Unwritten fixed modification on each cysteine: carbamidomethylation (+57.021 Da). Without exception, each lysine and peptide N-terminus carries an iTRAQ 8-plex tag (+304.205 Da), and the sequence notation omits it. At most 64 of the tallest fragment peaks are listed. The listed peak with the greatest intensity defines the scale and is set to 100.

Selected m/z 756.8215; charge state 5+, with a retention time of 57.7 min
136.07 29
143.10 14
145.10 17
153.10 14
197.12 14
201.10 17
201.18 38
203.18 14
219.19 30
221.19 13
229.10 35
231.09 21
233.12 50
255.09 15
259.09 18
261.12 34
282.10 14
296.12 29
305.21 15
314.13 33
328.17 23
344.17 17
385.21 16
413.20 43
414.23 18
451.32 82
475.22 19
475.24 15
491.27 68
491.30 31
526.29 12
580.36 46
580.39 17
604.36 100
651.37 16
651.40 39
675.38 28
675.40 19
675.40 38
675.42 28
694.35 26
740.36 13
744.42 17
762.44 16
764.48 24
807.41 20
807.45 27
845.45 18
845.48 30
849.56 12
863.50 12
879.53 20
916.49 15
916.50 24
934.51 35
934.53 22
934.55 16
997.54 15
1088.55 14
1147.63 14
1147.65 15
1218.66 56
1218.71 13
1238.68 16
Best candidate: GELASTAVNAPMVPSEVLTELQPYVDLAEK (90%)
PTMs: only the fixed ones | Chemical formula: C154[13C]14H275N39[15N]2O54S | Monoisotopic mass: 3779.0164 Da | Mass error: +14.5 ppm | Order not fixed by the main ion series: G1-E2, T6-A7, V8-N9, P11-Q22, P23-D26
Matched peaks:
296.12  internal PSE-H2O
314.13  internal PSE
328.17  internal PMV
413.20  internal VPSE
451.32  y1+
475.22  internal PYVD
491.27  b2+
580.36  y2+
604.36  b3+
651.40  y3+
675.40  b4+
744.42  b5-H2O+
762.44  b5+
764.48  y4+
845.45  b6-H2O+
916.50  b7-H2O+
934.51  b7+
1147.63  b9+
1218.66  b10+
1238.68  y8+

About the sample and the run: The specimen is from Arachis hypogaea. Sample details: run type: fraction series; material: shell; extract: high-pH reversed-phase peptide fraction; itraq channels: mixed treatment conditions. Proteins were subjected to digestion with trypsin. Instrument = TripleTOF 5600.